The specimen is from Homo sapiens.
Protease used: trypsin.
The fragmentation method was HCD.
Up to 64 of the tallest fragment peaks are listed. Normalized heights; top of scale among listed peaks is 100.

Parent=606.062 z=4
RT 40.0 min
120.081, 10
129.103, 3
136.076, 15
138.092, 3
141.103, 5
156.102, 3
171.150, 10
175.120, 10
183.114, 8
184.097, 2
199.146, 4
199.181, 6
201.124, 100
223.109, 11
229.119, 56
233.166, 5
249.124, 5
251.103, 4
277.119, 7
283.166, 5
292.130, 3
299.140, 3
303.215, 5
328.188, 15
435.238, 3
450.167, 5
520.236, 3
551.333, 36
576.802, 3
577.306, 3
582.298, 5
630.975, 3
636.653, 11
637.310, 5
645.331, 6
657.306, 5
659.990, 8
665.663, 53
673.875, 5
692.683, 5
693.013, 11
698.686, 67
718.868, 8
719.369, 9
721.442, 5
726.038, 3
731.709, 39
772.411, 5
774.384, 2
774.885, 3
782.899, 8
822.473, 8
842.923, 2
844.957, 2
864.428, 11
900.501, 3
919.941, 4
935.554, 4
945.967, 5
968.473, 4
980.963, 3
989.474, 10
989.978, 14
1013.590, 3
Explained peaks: 120.081 [imm F], 136.076 [imm Y], 171.150 [internal-VV-28], 175.120 [y1], 199.146 [internal-VV], 201.124 [a2], 223.109 [internal-SY-28], 229.119 [b2], 251.103 [internal-SY], 292.130 [internal-YQ], 328.188 [b3], 576.802 [y9-17(2+)], 577.306 [y18(4+)], 582.298 [y13(3+)], 636.653 [y14(3+)], 645.331 [y10-17(2+)], 657.306 [y5], 665.663 [y15(3+)], 698.686 [y16(3+)], 718.868 [y11-17(2+)], 719.369 [y11-17(2+) isotope], 731.709 [y17(3+)], 782.899 [y12-17(2+)], 864.428 [y13-17(2+)], 945.967 [y14-17(2+)], 968.473 [b8], 989.474 [y15-17(2+)], 989.978 [y15-17(2+) isotope]
Sequences that fit:
- DLVVSYYQFHRSLRTMSYR	good, 90%
From protein: Sulfotransferase 4A1 (SULT4A1, Q9BR01)
Order not fixed by the main ion series: Y7-Q8, F9-R14, T15-Y18